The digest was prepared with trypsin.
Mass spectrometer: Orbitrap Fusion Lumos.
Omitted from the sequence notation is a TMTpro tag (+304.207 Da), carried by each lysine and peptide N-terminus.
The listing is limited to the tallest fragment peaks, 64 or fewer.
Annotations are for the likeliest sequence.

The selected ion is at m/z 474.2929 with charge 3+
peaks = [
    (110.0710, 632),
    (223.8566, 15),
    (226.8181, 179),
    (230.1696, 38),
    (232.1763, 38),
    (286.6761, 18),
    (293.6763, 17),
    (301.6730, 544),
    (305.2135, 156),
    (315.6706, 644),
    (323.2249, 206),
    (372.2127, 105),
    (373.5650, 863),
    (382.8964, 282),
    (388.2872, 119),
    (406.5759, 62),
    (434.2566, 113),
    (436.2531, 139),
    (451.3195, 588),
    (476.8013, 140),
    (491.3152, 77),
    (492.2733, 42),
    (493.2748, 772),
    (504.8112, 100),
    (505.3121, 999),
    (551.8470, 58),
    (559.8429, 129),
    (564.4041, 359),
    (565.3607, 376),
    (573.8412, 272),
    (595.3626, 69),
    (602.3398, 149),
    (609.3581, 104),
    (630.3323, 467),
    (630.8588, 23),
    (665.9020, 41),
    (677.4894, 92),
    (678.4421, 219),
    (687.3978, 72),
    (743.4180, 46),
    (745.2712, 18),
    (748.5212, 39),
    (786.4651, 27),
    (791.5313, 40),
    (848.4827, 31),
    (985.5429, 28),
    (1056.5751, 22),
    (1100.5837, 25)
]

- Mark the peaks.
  [(493.27, "b2"), (315.67, "b3++"), (110.07, "imm. H"), (451.32, "y1"), (630.33, "b3"), (565.36, "y2"), (678.44, "y3"), (305.21, "tag ion"), (602.34, "a3"), (436.25, "b1"), (372.21, "b4++"), (743.42, "b4"), (791.53, "y4")]

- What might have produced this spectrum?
  MGHLLNK - 99%

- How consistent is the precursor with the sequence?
  The computed m/z is 474.2912; the error is therefore +3.6 ppm.

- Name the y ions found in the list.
  y1, y2, y3 and y4.

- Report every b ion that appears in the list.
  b1, b2, b3 and b4.

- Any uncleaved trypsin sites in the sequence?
  No missed sites.